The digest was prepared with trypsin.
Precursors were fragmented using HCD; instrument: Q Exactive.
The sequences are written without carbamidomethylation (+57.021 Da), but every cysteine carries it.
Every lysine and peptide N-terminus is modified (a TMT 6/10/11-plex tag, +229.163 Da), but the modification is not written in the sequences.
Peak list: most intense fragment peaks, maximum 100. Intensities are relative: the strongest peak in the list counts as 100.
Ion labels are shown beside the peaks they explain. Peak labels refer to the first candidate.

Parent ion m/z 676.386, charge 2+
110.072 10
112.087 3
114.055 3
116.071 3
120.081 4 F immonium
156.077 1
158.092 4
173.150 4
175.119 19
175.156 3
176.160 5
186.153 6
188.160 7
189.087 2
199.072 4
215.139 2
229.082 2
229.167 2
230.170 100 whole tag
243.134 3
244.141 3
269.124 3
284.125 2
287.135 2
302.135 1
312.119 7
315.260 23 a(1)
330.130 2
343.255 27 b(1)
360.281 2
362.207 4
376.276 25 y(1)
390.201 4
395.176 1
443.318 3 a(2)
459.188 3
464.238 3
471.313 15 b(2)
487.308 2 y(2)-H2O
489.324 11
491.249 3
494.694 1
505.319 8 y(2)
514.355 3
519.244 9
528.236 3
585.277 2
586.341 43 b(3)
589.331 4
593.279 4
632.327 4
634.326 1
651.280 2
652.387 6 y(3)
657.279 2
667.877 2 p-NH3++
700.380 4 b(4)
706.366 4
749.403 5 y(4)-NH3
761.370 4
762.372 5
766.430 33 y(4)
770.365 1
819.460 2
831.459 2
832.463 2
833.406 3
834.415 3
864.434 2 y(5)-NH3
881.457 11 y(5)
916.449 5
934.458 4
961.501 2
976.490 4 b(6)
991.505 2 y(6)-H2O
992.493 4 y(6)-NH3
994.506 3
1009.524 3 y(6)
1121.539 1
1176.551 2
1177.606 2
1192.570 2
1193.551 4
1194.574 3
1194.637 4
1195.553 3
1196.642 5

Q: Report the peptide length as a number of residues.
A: 7 residues long.

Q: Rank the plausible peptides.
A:
1. IQN[Deamidated]NFEK (almost certain, 99%)